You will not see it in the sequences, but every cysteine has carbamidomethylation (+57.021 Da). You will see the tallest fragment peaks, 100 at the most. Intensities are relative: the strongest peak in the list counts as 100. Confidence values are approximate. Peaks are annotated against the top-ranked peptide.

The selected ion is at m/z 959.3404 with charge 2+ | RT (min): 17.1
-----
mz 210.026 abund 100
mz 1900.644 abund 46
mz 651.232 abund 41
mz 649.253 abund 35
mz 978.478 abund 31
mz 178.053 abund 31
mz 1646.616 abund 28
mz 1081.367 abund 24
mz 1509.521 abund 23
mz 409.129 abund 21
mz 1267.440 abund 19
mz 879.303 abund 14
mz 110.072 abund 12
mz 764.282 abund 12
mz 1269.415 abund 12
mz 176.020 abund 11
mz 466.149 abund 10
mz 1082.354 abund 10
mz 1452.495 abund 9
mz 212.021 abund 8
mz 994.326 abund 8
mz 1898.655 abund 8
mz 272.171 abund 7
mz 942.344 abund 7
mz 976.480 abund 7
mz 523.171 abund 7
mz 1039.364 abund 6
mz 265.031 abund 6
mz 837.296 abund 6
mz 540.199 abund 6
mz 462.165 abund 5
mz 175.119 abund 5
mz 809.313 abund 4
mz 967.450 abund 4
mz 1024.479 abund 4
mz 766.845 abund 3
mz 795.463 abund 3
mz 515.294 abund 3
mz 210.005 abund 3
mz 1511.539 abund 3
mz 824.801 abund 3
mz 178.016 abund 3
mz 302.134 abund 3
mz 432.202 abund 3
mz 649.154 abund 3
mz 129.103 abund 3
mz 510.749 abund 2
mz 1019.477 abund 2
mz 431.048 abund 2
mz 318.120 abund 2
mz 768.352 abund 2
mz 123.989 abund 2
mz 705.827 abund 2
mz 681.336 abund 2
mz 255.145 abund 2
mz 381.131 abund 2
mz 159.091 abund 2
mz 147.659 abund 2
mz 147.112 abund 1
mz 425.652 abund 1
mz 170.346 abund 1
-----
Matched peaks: 110.072 imm H | 159.091 imm W | 175.119 y1 | 255.145 y2-NH3 | 272.171 y2 | 381.131 a3 | 409.129 b3 | 432.202 y3 | 466.149 b4 | 523.171 b5 | 649.253 y5 | 651.232 b6 | 764.282 y6 | 809.313 a7 | 837.296 b7 | 879.303 y7 | 994.326 y8 | 1039.364 b9 | 1081.367 y9 | 1267.440 y10 | 1269.415 b11 | 1509.521 y13 | 1646.616 y14
Proposed peptide: [Gln->pyro-Glu]-QCHGGQWSDDDGCCPR (confident)
Mods: cyclisation to pyroglutamate on the N-terminus | Chemical formula: C74H104N26O29S3 | Theoretical neutral mass: 1916.6625 Da | Precursor mass error: +2.0 ppm | Cleavages seen: 13 of 15

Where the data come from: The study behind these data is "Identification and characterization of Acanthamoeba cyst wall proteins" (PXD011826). Species of origin: Acanthamoeba castellanii str. Neff. Experimental condition: strain: Neff; material: purified mature cyst walls. The sample was digested using trypsin.